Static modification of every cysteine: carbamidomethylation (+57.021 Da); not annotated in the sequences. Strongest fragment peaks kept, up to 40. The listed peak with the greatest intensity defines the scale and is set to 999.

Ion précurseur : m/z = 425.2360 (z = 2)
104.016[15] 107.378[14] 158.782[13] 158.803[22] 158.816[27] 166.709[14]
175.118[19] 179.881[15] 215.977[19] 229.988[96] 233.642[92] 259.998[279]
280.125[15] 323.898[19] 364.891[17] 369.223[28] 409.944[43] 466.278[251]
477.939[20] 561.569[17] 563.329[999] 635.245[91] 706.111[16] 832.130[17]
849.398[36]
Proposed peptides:
- [Acetyl]-MLPPPPR - 98%
Calculated mass: 848.4578 Da
Intensity explained: 63%
Cleavages seen: 4 of 6
Species: Homo sapiens
Order not fixed by the main ion series: M1-L2
Assigned peaks:
175.12 y1
233.64 y4++
369.22 y3
466.28 y4
563.33 y5

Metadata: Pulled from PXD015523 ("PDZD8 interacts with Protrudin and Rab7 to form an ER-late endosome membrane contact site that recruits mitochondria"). Taxon: Homo sapiens. The digest was prepared with trypsin. The instrument in this experiment was Q Exactive Plus. Charge deconvolution was applied to those fragments whose charge was readable.